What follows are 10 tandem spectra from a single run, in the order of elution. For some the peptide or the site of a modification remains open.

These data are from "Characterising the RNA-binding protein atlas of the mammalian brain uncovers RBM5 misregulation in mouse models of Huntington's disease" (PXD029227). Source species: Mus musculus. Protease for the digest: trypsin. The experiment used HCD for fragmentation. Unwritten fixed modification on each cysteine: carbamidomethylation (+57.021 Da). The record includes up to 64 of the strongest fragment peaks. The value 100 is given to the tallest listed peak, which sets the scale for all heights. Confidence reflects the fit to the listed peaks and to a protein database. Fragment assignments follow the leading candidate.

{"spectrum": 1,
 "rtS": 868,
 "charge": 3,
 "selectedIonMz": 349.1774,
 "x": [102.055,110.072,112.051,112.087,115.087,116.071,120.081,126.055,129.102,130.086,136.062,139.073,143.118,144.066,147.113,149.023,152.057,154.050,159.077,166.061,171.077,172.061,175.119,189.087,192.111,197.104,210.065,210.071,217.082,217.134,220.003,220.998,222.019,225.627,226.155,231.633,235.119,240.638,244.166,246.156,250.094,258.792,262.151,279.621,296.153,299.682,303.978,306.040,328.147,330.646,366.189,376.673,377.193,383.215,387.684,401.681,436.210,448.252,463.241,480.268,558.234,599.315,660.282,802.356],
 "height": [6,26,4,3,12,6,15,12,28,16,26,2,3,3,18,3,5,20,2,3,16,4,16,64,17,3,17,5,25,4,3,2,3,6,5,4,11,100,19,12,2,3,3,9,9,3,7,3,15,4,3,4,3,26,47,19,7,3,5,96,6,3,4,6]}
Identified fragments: 102.055 imm. E | 110.072 imm. H | 120.081 imm. F | 129.102 y1-H2O+ | 130.086 y1-NH3+ | 147.113 y1+ | 226.155 y2-H2O+ | 244.166 y2+ | 279.621 b4++ | 328.147 b5++ | 377.193 b3-H2O+ | 401.681 b6++ | 558.234 b4+ | 802.356 b6+
Best match: HKEM(diox)PFPK
How sure: 90%
Chemical formula: C47H72N12O13S
Precursor mass error: +3.9 ppm
Protein: Beta-casein (CSN2, P02666)
Protein positions: 121-128

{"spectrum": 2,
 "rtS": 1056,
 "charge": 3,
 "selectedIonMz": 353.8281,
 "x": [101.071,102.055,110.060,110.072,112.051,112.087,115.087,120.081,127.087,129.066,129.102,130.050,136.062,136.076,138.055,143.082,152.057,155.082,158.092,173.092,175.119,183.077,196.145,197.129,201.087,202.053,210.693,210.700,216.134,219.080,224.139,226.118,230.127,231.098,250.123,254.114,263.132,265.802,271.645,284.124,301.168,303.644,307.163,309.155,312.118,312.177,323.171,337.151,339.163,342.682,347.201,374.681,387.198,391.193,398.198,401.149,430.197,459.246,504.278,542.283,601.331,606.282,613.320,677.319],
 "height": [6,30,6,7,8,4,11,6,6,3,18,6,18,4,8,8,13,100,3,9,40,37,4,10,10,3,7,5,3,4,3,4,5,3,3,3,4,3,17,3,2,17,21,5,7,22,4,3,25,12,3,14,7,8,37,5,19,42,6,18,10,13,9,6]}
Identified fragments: 102.055 a1+ | 110.072 imm. H | 112.087 imm. R-NH3 | 115.087 int AA-CO | 120.081 imm. F | 143.082 int AA | 158.092 y1-NH3+ | 173.092 a2+ | 175.119 y1+ | 183.077 b2-H2O+ | 201.087 b2+ | 219.080 int AM(ox) | 230.127 y3++ | 250.123 y6+++ | 254.114 int AE(-h2o)A | 271.645 y4-CH4SO++ | 284.124 a3+ | 303.644 y4++ | 307.163 y5-CH4SO++ | 312.118 b3+ | 312.177 y2+ | 339.163 y5++ | 342.682 y6-CH4SO++ | 374.681 y6++ | 398.198 y7-CH4SO++ | 401.149 int E(-h2o)AAM(ox) | 430.197 y7++ | 459.246 y3+ | 542.283 y4-CH4SO+ | 606.282 y4+ | 613.320 y5-CH4SO+ | 677.319 y5+
Best match: EAE(-h2o)AAM(ox)FHR
How sure: 90%
Chemical formula: C45H66N14O14S
Precursor mass error: +2.0 ppm
Protein: Isoform M1 of Pyruvate kinase PKM (Pkm, P52480-2)
Protein positions: 384-392

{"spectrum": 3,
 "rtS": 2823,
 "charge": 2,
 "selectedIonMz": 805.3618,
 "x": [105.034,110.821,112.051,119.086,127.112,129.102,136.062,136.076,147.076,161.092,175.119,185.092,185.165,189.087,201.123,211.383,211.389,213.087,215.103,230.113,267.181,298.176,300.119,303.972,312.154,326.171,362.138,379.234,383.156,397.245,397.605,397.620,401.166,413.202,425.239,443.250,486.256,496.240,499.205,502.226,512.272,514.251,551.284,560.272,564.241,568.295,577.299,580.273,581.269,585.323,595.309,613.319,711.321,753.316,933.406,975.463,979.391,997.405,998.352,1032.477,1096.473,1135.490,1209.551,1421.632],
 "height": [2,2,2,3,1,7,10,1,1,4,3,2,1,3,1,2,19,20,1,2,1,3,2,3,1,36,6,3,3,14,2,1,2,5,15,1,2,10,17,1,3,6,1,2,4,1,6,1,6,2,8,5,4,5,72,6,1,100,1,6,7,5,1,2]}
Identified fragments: 161.092 a2+ | 175.119 y1+ | 185.092 int SP | 189.087 b2+ | 213.087 int PD | 300.119 int SPD | 326.171 int PDL | 383.156 b4-H2O+ | 401.166 b4+ | 413.202 int SPDL | 425.239 int PDLV | 486.256 a5+ | 496.240 b5-H2O+ | 499.205 y8++ | 514.251 b5+ | 564.241 y4-NH3+ | 581.269 y4+ | 585.323 a6+ | 595.309 b6-H2O+ | 613.319 b6+ | 711.321 y12++ | 753.316 y6+ | 933.406 y8-CH4SO+ | 979.391 y8-H2O+ | 997.405 y8+ | 1032.477 y9-CH4SO+ | 1096.473 y9+ | 1209.551 y10+ | 1421.632 y12+
Best match: TSPDLVPM(ox)GDW(diox)TSR
How sure: 85%
Chemical formula: C67H104N18O26S
Precursor mass error: +0.0 ppm
Protein: AP-2 complex subunit alpha-2 (Ap2a2, P17427)
Protein positions: 178-191

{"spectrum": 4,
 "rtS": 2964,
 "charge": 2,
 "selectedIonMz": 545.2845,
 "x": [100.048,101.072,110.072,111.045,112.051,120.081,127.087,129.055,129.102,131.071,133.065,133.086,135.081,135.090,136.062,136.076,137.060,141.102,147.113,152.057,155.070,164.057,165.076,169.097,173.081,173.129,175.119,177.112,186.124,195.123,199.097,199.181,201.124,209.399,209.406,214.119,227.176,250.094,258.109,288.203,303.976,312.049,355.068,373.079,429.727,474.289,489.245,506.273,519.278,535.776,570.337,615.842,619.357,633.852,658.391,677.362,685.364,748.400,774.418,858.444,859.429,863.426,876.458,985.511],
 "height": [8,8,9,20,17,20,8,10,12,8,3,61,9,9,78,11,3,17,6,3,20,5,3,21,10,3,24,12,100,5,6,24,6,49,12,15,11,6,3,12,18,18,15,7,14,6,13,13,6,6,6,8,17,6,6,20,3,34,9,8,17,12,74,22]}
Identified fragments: 101.072 imm. Q | 175.119 y1+ | 186.124 a2+ | 214.119 b2+ | 288.203 y2+ | 429.727 y6-H2O++ | 489.245 y3-NH3+ | 506.273 y3+ | 619.357 y4+ | 748.400 y5+ | 858.444 y6-H2O+ | 859.429 y6-NH3+ | 876.458 y6+
Best match: NVQELW(diox)LR
How sure: 90%
Chemical formula: C48H76N14O15
Precursor mass error: -6.4 ppm
Protein: Enoyl-CoA delta isomerase 1, mitochondrial (Eci1, P42125)
Protein positions: 114-121

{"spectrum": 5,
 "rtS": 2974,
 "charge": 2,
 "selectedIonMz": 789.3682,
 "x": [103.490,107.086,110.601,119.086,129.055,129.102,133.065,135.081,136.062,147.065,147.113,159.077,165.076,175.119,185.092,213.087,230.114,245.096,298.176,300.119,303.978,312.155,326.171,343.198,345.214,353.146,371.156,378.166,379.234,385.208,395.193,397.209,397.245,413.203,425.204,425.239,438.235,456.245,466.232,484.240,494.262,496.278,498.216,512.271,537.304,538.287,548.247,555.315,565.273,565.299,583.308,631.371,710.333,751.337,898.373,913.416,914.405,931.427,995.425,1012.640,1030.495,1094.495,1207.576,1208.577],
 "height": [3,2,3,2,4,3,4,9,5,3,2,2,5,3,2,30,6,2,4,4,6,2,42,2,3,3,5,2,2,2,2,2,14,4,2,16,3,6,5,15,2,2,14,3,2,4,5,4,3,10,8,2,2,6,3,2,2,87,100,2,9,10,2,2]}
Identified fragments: 159.077 b2+ | 175.119 y1+ | 300.119 int SPD | 326.171 int PDL | 353.146 b4-H2O+ | 371.156 b4+ | 413.203 int SPDL | 425.239 int PDLV | 456.245 a5+ | 466.232 b5-H2O+ | 484.240 b5+ | 498.216 y8++ | 548.247 y4-NH3+ | 555.315 a6+ | 565.273 y4+ | 565.299 b6-H2O+ | 583.308 b6+ | 710.333 y12++ | 751.337 y6+ | 898.373 y7+ | 931.427 y8-CH4SO+ | 995.425 y8+ | 1030.495 y9-CH4SO+ | 1094.495 y9+ | 1207.576 y10+ | 1208.577 y10+ isotope
Best match: ASPDLVPM(ox)GEW(diox)TAR
How sure: 85%
Chemical formula: C67H104N18O24S
Precursor mass error: +1.7 ppm
Protein: AP-2 complex subunit alpha-1 (Ap2a1, P17426)
Protein positions: 178-191

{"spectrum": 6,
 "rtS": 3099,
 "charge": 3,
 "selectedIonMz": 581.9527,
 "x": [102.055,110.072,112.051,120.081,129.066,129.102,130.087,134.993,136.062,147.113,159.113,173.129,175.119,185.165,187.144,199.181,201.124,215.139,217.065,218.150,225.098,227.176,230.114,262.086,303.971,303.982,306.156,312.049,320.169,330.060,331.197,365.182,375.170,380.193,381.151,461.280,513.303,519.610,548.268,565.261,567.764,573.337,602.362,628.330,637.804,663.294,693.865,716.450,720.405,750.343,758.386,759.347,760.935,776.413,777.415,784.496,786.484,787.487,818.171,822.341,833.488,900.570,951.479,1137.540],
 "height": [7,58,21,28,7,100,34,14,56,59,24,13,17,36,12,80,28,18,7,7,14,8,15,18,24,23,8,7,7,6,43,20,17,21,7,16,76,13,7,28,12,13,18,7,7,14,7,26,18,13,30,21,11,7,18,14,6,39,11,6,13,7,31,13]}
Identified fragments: 102.055 imm. E | 110.072 imm. H | 129.102 y1-H2O+ | 130.087 y1-NH3+ | 147.113 y1+ | 199.181 a2+ | 227.176 b2+ | 365.182 y2+ | 381.151 int DAGH | 565.261 y4+ | 637.804 y11++ | 750.343 y14-H2O++ | 759.347 y14++ | 1137.540 y10+
Best match: LIDAGHSEAATIAEW(diox)K
How sure: 40%

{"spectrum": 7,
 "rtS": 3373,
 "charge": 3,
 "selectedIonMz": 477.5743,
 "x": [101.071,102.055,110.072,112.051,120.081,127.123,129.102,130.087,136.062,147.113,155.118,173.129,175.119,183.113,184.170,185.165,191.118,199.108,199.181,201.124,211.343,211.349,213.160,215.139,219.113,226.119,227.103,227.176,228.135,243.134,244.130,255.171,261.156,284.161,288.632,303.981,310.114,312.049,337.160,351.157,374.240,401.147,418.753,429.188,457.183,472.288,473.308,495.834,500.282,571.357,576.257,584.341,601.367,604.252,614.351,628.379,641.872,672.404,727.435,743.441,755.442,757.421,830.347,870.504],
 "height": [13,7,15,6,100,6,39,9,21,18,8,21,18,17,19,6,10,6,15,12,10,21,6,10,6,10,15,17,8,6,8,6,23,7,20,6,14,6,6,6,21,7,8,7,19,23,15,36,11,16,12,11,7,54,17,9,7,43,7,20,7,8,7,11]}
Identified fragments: 101.071 imm. Q | 102.055 imm. E | 110.072 imm. H | 120.081 imm. F | 129.102 y1-H2O+ | 130.087 y1-NH3+ | 147.113 y1+ | 244.130 y2-NH3+ | 261.156 y2+ | 310.114 b3+ | 351.157 b6++ | 374.240 y3+ | 429.188 a4+ | 457.183 b4+ | 473.308 y4+ | 576.257 a5+ | 584.341 y5-NH3+ | 601.367 y5+ | 604.252 b5+ | 830.347 b7+
Best match: N(deam)GHFFPEQVLNK
How sure: 98%
Chemical formula: C66H95N17O19
Precursor mass error: +1.4 ppm
Protein: Phosphoinositide 3-kinase regulatory subunit 4 (Pik3r4, Q8VD65)
Protein positions: 269-280

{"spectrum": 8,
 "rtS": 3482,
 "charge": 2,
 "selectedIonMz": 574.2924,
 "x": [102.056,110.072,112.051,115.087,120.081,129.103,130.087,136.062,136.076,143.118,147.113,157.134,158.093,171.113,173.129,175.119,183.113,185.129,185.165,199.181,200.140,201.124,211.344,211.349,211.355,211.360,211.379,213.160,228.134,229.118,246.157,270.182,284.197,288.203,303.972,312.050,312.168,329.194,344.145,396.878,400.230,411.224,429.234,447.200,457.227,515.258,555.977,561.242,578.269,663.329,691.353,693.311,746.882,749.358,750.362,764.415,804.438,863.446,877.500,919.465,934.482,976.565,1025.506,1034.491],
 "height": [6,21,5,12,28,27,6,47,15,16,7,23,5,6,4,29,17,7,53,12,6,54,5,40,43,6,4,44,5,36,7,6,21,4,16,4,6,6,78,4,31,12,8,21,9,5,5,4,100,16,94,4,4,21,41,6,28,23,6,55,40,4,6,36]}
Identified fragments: 158.093 y1-NH3+ | 175.119 y1+ | 200.140 int IN-CO | 201.124 a2+ | 228.134 int IN | 229.118 b2+ | 246.157 y2+ | 344.145 b3+ | 429.234 a4+ | 447.200 y3-NH3+ | 457.227 b4+ | 561.242 y4-NH3+ | 578.269 y4+ | 691.353 y5+ | 804.438 y6+ | 919.465 y7+ | 1034.491 y8+
Best match: LDDLINW(diox)AR
How sure: 90%
Chemical formula: C50H78N14O17
Precursor mass error: +2.9 ppm
Protein: NADH dehydrogenase [ubiquinone] iron-sulfur protein 7, mitochondrial (Ndufs7, Q9DC70)
Protein positions: 78-86

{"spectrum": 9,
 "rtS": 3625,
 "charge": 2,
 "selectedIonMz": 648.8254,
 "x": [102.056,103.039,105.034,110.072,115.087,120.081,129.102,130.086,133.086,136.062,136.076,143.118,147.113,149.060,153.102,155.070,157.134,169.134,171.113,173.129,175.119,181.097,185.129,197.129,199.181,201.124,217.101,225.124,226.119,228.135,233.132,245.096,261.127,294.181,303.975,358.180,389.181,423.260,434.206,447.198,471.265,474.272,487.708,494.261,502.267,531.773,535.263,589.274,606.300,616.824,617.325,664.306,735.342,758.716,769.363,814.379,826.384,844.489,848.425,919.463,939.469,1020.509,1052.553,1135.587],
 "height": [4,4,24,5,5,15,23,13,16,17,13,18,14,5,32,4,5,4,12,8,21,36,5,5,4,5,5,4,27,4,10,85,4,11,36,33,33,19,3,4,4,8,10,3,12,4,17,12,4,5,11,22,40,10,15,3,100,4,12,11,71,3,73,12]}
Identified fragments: 136.076 imm. Y | 143.118 int LG-CO | 171.113 int LG | 175.119 y1+ | 181.097 b2-CH4SO+ | 217.101 a2+ | 233.132 int M(ox)I-CO | 245.096 b2+ | 261.127 int M(ox)I | 294.181 b3-CH4SO+ | 358.180 b3+ | 471.265 b4+ | 589.274 y4-NH3+ | 606.300 y4+ | 616.824 precursor-CH4SO++ | 769.363 y5+ | 826.384 y6+ | 939.469 y7+ | 1052.553 y8+ | 1135.587 y9-CH4SO+
Best match: PM(ox)ILGYW(diox)NVR
How sure: 80%
Next best: P(ox)MILGYW(diox)NVR - 10%
The peaks do not settle the modification site.
Protein: Glutathione S-transferase Mu 1 (Gstm1, P10649)
Protein positions: 2-11

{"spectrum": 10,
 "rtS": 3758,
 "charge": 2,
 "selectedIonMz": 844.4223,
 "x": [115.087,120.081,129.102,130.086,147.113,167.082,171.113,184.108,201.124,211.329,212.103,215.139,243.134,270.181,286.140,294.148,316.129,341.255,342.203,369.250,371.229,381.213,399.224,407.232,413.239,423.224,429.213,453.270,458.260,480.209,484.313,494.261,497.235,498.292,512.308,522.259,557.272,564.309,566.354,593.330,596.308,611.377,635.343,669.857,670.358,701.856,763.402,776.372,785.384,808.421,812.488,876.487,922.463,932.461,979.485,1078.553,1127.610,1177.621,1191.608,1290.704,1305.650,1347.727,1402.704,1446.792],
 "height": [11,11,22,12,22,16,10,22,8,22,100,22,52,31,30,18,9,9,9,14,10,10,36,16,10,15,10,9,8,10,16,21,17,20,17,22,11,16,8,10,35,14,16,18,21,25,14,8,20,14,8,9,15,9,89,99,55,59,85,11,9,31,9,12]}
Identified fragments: 129.102 y1-H2O+ | 130.086 y1-NH3+ | 147.113 y1+ | 171.113 b2+ | 286.140 b3+ | 294.148 y2+ | 342.203 int IDL | 407.232 y3+ | 429.213 int PW(diox)L | 458.260 y4-CH4SO+ | 480.209 b5-NH3+ | 497.235 b5+ | 522.259 y4+ | 557.272 int PW(diox)LQ | 564.309 y9-CH4SO++ | 596.308 y9++ | 635.343 y5+ | 669.857 y11-CH4SO++ | 670.358 int PW(diox)LQI | 701.856 y11++ | 763.402 y6+ | 785.384 int PW(diox)LQID | 812.488 y7-CH4SO+ | 876.487 y7+ | 1127.610 y9-CH4SO+ | 1191.608 y9+ | 1305.650 y10+ | 1402.704 y11+
Best match: IGDPNPW(diox)LQIDLM(ox)K
How sure: 90%
Chemical formula: C75H118N18O24S
Precursor mass error: +0.8 ppm
Protein: Contactin-associated protein 1 (Cntnap1, O54991)
Protein positions: 66-79